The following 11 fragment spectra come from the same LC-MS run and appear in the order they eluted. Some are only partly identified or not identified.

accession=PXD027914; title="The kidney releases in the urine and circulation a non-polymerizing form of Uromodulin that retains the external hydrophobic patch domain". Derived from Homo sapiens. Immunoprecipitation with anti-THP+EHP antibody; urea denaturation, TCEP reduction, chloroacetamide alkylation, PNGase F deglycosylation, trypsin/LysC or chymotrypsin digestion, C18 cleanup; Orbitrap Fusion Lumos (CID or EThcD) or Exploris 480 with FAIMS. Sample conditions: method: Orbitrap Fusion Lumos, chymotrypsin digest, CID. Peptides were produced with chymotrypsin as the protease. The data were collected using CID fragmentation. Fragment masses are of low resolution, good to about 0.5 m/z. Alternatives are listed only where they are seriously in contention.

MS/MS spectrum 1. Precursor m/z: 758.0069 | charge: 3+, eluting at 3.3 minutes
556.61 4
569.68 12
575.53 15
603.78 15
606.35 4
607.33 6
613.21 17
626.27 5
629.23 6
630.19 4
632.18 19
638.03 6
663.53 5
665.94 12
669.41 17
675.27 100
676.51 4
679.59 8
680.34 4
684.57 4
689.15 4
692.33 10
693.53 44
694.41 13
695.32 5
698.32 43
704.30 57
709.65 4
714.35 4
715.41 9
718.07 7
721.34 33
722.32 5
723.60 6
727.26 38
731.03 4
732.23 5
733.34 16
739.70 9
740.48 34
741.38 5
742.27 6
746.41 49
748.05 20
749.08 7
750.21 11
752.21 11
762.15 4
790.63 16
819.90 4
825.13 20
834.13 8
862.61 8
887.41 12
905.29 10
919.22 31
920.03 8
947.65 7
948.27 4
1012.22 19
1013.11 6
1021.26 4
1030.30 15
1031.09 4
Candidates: {"GRHGSGSGRSSSSGQHGSGLGESSG": "high, 90%"}
Matched peaks: 675.27 is b22^3 or y8-18; 704.30 is b23^3; 693.53 is b15^2 or y8; 919.22 is b20^2; 632.18 is b21^3; 1012.22 is b22^2; 613.21 is b20^3; 790.63 is b17^2; 1030.30 is y23^2; 575.53 is b19^3; 887.41 is y10; 752.21 is parent-18^3; 750.21 is y9; 862.61 is b19^2; 834.13 is b18^2; 606.35 is y7

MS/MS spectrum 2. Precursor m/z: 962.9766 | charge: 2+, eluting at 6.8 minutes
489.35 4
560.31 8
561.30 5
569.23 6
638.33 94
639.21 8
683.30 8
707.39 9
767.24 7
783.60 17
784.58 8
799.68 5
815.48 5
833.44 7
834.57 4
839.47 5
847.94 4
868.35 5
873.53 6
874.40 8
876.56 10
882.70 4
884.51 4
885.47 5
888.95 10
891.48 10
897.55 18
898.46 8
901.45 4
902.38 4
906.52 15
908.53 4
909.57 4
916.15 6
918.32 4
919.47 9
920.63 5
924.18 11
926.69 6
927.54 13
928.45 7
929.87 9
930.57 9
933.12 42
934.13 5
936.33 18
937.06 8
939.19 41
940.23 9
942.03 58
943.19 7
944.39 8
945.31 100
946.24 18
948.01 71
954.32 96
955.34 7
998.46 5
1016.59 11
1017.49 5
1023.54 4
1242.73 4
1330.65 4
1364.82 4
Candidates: {"GRQGSGSGQSPSRGRHGSGL": "high, 90%"}
Matched peaks: 954.32 is parent-18^2; 897.55 is b19^2; 783.60 is y17-18^2; 683.30 is y7; 874.40 is a10; 926.69 is y9; 839.47 is y8; 815.48 is b9; 885.47 is b10-17; 902.38 is b10; 908.53 is y9-18; 1242.73 is b13; 1364.82 is y14-18; 1023.54 is y10; 884.51 is b10-18

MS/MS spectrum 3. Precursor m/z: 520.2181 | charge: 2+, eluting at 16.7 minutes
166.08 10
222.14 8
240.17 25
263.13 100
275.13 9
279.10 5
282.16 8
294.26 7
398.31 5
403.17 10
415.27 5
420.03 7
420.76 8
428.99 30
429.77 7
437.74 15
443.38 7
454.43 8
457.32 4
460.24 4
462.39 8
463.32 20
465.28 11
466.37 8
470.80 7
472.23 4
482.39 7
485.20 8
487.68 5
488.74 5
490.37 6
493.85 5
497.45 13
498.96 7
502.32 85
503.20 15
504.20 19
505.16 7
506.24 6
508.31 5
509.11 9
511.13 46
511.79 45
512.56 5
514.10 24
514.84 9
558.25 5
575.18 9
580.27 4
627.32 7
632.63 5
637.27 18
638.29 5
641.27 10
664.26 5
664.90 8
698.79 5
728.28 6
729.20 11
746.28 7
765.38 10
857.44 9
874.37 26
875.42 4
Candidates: {"GGC[Carbamidomethyl]QGN[Deamidated]GNKF": "very high, 99%"}
Matched peaks: 511.13 is parent-18^2; 874.37 is b9; 463.32 is y8^2; 637.27 is y6; 437.74 is b9^2; 465.28 is y4; 729.20 is b8-17; 166.08 is y1; 403.17 is b4; 765.38 is y7; 857.44 is b9-17; 575.18 is b6; 275.13 is b3; 294.26 is y2; 746.28 is b8; 728.28 is b8-18; 558.25 is b6-17; 638.29 is y6 13C; 875.42 is b9 13C; 580.27 is y5; 460.24 is b5

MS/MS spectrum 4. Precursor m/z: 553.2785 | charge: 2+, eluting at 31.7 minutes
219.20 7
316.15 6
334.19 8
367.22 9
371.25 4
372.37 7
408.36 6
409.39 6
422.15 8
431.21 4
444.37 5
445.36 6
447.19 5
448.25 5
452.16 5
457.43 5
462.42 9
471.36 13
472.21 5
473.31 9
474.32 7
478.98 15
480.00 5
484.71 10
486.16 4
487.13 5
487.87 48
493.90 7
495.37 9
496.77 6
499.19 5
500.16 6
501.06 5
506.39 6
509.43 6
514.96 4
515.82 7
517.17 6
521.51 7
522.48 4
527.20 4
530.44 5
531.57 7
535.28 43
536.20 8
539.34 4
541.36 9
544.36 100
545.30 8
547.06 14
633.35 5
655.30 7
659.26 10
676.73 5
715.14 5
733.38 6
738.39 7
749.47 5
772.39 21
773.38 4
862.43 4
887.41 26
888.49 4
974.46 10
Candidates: {"SRTQADLDSL": "very high, 99%"}
Matched peaks: 487.87 is b9^2; 887.41 is b8; 772.39 is b7; 974.46 is b9; 659.26 is b6; 473.31 is b4; 334.19 is y3; 219.20 is y2; 316.15 is y3-18; 447.19 is y4; 633.35 is y6; 888.49 is b8 13C; 773.38 is b7 13C; 527.20 is b5-17; 862.43 is y8

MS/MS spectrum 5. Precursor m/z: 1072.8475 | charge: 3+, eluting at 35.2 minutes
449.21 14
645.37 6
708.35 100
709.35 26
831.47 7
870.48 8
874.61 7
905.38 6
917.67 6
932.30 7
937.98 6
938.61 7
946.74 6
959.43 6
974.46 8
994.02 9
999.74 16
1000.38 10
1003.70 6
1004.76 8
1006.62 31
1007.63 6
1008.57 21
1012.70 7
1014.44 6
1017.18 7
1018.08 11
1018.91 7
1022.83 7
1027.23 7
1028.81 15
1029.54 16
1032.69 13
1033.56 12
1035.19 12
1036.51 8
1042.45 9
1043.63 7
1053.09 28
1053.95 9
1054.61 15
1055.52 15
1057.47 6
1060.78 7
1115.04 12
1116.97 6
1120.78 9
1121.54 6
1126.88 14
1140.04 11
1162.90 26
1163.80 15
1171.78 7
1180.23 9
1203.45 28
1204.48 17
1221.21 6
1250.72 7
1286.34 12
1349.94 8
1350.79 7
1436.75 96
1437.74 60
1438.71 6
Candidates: {"VARETTC[Carbamidomethyl]SKESNEELTESC[Carbamidomethyl]ETKKLGQSL isolated at M+2": "high, 90%"}
Matched peaks: 999.74 is b26^3; 1028.81 is b27^3; 1349.94 is b23^2; 1250.72 is y11; 874.61 is y8; 1003.70 is y9; 905.38 is b8; 917.67 is y16-18^2; 645.37 is y6

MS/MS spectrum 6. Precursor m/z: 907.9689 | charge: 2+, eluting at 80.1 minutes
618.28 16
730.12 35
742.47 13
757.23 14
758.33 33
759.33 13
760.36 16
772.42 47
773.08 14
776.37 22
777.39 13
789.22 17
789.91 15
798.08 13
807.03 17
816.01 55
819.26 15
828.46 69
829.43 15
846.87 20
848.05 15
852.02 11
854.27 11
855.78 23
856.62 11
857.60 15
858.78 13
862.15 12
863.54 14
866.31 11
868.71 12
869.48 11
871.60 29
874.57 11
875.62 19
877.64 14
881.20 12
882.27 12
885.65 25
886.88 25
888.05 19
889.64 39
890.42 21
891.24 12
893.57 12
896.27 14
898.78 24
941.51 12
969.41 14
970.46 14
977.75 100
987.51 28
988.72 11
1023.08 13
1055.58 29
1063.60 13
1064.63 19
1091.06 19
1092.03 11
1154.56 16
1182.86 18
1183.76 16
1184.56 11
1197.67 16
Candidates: {"LASPEYVNLPINGN[Deamidated]GKQ": "low, 45%", "LASPEYVNLPIN[Deamidated]GNGKQ": "very low, 30%", "LASPEYVNLPINGNGKQ[Deamidated]": "very low, 5%", "other": "very low, 20%"}
The fragments leave the site open.
Matched peaks, assuming the first: 828.46 is y8; 816.01 is y15^2; 772.42 is y14^2; 1055.58 is y10; 987.51 is b9; 618.28 is y6; 1197.67 is b11; 760.36 is b7; 1154.56 is y11; 829.43 is y8 13C; 970.46 is b9-17; 742.47 is b7-18; 941.51 is y9; 874.57 is b8

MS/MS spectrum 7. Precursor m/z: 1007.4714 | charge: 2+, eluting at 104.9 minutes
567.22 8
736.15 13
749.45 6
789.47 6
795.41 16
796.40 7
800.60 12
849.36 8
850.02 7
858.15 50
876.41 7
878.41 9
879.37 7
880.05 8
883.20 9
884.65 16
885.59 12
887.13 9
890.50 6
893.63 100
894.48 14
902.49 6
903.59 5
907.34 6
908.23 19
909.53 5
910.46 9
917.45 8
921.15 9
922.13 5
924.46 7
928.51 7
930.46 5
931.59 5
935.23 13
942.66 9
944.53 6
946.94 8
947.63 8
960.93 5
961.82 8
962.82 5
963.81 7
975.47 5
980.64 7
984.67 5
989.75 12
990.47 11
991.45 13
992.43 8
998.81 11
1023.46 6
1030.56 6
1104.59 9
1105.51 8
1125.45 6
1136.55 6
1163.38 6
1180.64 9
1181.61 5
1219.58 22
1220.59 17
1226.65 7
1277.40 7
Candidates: {"C[Carbamidomethyl]ARDFVEILDGGHEDAPL": "very high, 99%"}
Matched peaks: 893.63 is b16^2; 858.15 is b15^2; 1219.58 is b10; 1220.59 is b10 13C; 795.41 is y8; 991.45 is b8; 800.60 is b14^2; 998.81 is parent-18^2; 1104.59 is b9; 878.41 is b7; 910.46 is y9; 992.43 is b8 13C; 1105.51 is b9 13C; 796.40 is y8 13C; 1136.55 is y11; 1023.46 is y10; 749.45 is b6

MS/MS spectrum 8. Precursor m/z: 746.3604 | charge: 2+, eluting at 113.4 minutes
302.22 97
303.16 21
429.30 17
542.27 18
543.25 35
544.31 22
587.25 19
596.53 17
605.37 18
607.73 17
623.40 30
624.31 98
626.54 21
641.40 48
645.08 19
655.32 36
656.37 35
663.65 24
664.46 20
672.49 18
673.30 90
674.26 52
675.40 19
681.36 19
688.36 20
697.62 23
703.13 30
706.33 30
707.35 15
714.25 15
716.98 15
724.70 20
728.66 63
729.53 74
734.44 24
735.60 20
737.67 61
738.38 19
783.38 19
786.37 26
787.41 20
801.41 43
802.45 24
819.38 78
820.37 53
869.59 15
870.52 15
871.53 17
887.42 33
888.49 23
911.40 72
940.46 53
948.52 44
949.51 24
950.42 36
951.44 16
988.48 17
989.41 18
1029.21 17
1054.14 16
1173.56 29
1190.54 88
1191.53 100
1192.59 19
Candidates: {"IGGEFTTIENQPW": "very high, 99%"}
Matched peaks: 302.22 is y2; 673.30 is y5; 1190.54 is b11; 819.38 is b8; 737.67 is parent-18^2; 820.37 is b8 13C; 674.26 is y5 13C; 948.52 is b9; 801.41 is b8-18; 887.42 is y7; 706.33 is b7; 1173.56 is b11-17; 786.37 is y6; 802.45 is b8-18 13C; 949.51 is b9 13C; 888.49 is y7 13C; 688.36 is b7-18; 587.25 is b6-18; 605.37 is b6; 988.48 is y8; 707.35 is b7 13C

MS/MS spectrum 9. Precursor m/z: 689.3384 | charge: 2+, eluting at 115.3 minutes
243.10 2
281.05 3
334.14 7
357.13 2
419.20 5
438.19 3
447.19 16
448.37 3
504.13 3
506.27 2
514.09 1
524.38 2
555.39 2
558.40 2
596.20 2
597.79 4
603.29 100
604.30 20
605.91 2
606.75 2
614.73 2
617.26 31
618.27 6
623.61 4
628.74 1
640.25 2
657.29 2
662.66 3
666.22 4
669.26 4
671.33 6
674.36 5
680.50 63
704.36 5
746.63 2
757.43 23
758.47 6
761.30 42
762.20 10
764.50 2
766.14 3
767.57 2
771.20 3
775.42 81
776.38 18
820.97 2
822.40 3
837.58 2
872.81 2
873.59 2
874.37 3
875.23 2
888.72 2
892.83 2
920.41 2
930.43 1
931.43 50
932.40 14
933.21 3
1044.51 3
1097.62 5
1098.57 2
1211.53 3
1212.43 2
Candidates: {"FGEIGLGTPPQN[Deamidated]F": "high, 95%"}
Matched peaks: 603.29 is y5; 775.42 is b8; 680.50 is parent-18^2; 931.43 is y9; 761.30 is y7; 617.26 is b6; 757.43 is b8-18; 604.30 is y5 13C; 776.38 is b8 13C; 447.19 is b4; 932.40 is y9 13C; 762.20 is y7 13C; 334.14 is b3; 618.27 is b6 13C; 758.47 is b8-18 13C; 704.36 is y6; 674.36 is b7; 419.20 is a4; 1097.62 is b11; 1044.51 is y10; 874.37 is y8; 504.13 is b5; 448.37 is b4 13C; 281.05 is y2; 506.27 is y4; 875.23 is y8 13C; 1098.57 is b11 13C

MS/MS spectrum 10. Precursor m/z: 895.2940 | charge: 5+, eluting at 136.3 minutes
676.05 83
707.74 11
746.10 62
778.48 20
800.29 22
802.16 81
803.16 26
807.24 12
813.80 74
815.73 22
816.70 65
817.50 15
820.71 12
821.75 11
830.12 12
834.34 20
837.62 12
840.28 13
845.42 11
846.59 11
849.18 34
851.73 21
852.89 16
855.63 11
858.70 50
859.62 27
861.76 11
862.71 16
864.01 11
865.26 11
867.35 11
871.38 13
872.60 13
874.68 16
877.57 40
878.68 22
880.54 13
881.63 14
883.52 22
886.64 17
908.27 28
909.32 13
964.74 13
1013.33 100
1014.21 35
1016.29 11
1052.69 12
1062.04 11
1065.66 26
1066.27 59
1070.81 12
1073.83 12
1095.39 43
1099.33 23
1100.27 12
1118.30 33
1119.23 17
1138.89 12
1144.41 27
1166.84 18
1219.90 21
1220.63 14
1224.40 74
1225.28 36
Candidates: {"IVPSVPKFPKEKIDPLEVEEGDPIVLPC[Carbamidomethyl]NPPKGLPPLHIY isolated at M+1": "high, 90%"}
Matched peaks: 1013.33 is y18^2; 676.05 is b12^2; 802.16 is y14^2; 1224.40 is b22^2; 816.70 is b22^3; 858.70 is y15^2; 849.18 is b23^3; 1099.33 is y20^2; 1166.84 is b21^2; 1073.83 is b19^2

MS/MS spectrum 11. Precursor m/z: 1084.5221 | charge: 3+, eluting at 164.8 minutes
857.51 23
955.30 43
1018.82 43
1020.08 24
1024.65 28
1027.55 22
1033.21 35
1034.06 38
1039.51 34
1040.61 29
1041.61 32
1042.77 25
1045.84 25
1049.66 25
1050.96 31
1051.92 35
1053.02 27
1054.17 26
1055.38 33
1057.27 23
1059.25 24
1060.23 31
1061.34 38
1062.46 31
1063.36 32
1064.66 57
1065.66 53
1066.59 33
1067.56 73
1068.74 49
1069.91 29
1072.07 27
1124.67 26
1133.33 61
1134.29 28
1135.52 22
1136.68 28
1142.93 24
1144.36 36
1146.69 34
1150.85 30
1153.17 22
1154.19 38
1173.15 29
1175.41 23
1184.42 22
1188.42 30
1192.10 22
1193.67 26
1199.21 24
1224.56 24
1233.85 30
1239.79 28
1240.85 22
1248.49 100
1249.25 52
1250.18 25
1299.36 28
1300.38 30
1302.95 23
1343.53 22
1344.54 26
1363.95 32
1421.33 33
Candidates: {"SQIQAQISALEEQLQQIRAETECQNTEY": "low, 40%", "other": "low, 60%"}
Matched peaks: 1248.49 is b22^2; 1133.33 is b20^2; 955.30 is b17^2; 1033.21 is b18^2; 1363.95 is b24^2; 1343.53 is y11